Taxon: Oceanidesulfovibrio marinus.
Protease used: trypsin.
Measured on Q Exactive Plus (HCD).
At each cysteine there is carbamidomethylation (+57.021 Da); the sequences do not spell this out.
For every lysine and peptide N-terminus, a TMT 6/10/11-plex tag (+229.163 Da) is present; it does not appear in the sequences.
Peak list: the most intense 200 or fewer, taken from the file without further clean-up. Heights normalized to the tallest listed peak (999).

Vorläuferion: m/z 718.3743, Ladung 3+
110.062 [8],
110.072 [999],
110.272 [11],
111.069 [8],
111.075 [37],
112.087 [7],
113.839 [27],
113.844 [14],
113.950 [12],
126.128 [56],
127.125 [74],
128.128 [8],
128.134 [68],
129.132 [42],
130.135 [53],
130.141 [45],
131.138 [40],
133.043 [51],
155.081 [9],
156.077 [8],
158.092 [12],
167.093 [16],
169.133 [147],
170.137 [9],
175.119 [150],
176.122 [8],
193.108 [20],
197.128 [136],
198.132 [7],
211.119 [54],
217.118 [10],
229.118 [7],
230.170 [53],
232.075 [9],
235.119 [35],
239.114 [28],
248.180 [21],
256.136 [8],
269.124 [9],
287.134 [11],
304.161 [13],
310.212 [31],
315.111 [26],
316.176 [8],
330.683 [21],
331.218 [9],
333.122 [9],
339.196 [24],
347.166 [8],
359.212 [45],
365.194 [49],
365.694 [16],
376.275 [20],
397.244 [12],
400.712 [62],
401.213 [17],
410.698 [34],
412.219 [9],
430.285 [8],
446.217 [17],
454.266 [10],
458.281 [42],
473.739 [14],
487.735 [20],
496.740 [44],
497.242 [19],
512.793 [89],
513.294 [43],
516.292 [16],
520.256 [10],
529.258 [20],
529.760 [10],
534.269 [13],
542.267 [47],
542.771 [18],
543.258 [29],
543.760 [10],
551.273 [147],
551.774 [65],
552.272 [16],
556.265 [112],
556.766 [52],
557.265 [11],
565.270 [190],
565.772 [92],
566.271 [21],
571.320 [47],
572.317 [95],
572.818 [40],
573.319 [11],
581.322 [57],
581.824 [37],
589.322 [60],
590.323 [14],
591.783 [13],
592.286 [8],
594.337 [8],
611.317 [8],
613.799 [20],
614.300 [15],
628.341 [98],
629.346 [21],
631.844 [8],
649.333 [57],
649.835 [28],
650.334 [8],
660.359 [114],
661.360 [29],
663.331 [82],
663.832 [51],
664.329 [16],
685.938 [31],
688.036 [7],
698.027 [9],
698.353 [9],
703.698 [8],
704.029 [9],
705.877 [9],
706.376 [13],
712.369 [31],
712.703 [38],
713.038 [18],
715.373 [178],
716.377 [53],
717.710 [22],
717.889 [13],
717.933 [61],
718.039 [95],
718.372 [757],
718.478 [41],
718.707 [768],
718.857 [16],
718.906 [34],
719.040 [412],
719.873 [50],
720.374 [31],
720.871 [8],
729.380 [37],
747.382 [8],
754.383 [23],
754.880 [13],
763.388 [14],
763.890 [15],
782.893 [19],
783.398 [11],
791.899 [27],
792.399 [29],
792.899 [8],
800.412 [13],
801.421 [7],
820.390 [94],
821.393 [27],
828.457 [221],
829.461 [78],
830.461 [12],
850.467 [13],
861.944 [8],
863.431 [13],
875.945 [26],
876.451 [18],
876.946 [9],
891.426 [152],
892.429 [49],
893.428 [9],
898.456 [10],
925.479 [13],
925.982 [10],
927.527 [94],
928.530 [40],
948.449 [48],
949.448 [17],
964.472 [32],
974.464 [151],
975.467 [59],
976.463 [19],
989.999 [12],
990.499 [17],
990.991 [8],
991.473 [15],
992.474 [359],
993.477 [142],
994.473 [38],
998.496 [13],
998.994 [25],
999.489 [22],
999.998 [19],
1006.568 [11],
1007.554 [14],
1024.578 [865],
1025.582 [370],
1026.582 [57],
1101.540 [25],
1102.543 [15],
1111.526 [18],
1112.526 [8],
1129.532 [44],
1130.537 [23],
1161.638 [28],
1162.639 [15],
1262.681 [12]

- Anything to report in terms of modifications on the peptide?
  None to report.

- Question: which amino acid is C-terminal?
  Arginine, written R.

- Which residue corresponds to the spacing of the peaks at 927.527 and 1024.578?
  Observed difference: 97.051. Matching residue: proline (P). Residue mass: 97.053.

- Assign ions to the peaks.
  175.12 → y1
304.16 → y2
571.32 → y5
628.34 → y6
715.37 → y7
828.46 → y8
927.53 → y9
1024.58 → y10
512.79 → y10++
1161.64 → y11
581.32 → y11++
1262.68 → y12
631.84 → y12++
747.38 → y14++
782.89 → y15++
359.21 → b1
458.28 → b2
589.32 → b3
660.36 → b4
820.39 → b5
891.43 → b6
992.47 → b7
1129.53 → b8
565.27 → b8++
613.80 → b9++
663.33 → b10++
763.39 → b12++
791.90 → b13++
875.95 → b15++
925.48 → b16++
990.00 → b17++
158.09 → y1-NH3
287.13 → y2-NH3
611.32 → y6-NH3
698.35 → y7-NH3
1006.57 → y10-H2O
1007.55 → y10-NH3
572.32 → y11-H2O++
974.46 → b7-H2O
1111.53 → b8-H2O
556.27 → b8-H2O++
754.38 → b12-H2O++
331.22 → a1
430.29 → a2
792.40 → a5
863.43 → a6
964.47 → a7
1101.54 → a8
712.37 → prec-H2O+++
718.37 → prec+++
155.08 → internal GP
169.13 → internal PV-CO
197.13 → internal PV
211.12 → internal TH-CO
229.12 → internal VE
232.08 → internal AC
235.12 → internal HP
239.11 → internal TH
310.21 → internal PVL
315.11 → internal CAT-H2O
333.12 → internal CAT
397.24 → internal PVLS
454.27 → internal PVLSG
110.07 → Imm-H
112.09 → Imm-R-NH3
133.04 → Imm-C(cam)
230.17 → whole tag
126.13 → reporter ion
127.13 → reporter ion
128.13 → reporter ion
128.13 → reporter ion
129.13 → reporter ion
130.14 → reporter ion
130.14 → reporter ion
131.14 → reporter ion
111.08 → Imm-H 13C
170.14 → internal PV-CO 13C
176.12 → y1 13C
198.13 → internal PV 13C
513.29 → y10++ 13C
556.77 → b8-H2O++ 13C
557.27 → b8-H2O++ 13C2
565.77 → b8++ 13C
566.27 → b8++ 13C2
572.82 → y11-H2O++ 13C
573.32 → y11-H2O++ 13C2
581.82 → y11++ 13C
590.32 → b3 13C
614.30 → b9++ 13C
629.35 → y6 13C
661.36 → b4 13C
663.83 → b10++ 13C
664.33 → b10++ 13C2
712.70 → prec-H2O+++ 13C
713.04 → prec-H2O+++ 13C2
716.38 → y7 13C
718.71 → prec+++ 13C
719.04 → prec+++ 13C2
754.88 → b12-H2O++ 13C
763.89 → b12++ 13C
783.40 → y15++ 13C
821.39 → b5 13C
829.46 → y8 13C
830.46 → y8 13C2
876.45 → b15++ 13C
876.95 → b15++ 13C2
892.43 → b6 13C
893.43 → b6 13C2
925.98 → b16++ 13C
928.53 → y9 13C
975.47 → b7-H2O 13C
976.46 → b7-H2O 13C2
990.50 → b17++ 13C
993.48 → b7 13C
994.47 → b7 13C2
1025.58 → y10 13C
1026.58 → y10 13C2
1102.54 → a8 13C
1112.53 → b8-H2O 13C
1130.54 → b8 13C
1162.64 → y11 13C

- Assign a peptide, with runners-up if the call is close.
  EVMACATHPVLSGPAVER
Conf.: 0.99

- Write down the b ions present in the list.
  b1, b2, b3, b4, b5, b6, b7, b8, b9, b10, b12, b13, b15, b16 and b17.

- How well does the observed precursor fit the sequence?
  The calculated value is m/z 718.3730, and the resulting error is +1.8 ppm.

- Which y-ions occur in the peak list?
  y1, y2, y5, y6, y7, y8, y9, y10, y11, y12, y14 and y15.